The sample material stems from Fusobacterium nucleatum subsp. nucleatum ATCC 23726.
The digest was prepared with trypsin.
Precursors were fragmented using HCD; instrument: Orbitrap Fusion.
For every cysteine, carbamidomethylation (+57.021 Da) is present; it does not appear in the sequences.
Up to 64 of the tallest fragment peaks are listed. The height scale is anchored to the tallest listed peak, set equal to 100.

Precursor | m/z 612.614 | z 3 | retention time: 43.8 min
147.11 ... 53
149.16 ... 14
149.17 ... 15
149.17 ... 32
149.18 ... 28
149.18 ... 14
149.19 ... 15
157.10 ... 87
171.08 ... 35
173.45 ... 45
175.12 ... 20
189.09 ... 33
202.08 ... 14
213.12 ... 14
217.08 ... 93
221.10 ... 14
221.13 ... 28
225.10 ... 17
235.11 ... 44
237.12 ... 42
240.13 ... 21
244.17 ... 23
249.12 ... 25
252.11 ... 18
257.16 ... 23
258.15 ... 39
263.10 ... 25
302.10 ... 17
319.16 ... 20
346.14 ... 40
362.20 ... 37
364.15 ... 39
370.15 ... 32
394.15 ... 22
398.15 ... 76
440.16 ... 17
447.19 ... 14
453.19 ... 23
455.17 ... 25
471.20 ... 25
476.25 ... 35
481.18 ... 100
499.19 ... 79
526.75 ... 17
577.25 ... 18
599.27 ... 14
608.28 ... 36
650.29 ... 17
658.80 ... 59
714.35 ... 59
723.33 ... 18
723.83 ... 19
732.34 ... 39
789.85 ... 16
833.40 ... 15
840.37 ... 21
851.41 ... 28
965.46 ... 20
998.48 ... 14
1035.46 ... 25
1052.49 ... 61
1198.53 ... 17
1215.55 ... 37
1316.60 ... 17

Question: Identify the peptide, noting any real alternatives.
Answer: GVTDFTYSNHTHNSQK (confidence 99%)

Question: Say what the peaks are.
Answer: 147.11 y1 | 157.10 b2 | 189.09 internal TD-CO | 202.08 internal SN | 217.08 internal TD | 221.13 internal FT-CO | 235.11 internal DF-CO | 240.13 b3-H2O | 249.12 internal FT | 252.11 internal NH | 257.16 y2-H2O | 258.15 b3 | 263.10 internal DF | 346.14 internal TDF-H2O | 362.20 y3 | 364.15 internal TDF | 476.25 y4 | 526.75 y9²⁺ | 599.27 y10-H2O²⁺ | 608.28 y10²⁺ | 650.29 y11-NH3²⁺ | 658.80 y11²⁺ | 714.35 y6 | 723.33 y12-H2O²⁺ | 723.83 y12-NH3²⁺ | 732.34 y12²⁺ | 789.85 y13²⁺ | 833.40 y7-H2O | 840.37 y14²⁺ | 851.41 y7 | 965.46 y8 | 1035.46 y9-NH3 | 1052.49 y9 | 1198.53 y10-NH3 | 1215.55 y10 | 1316.60 y11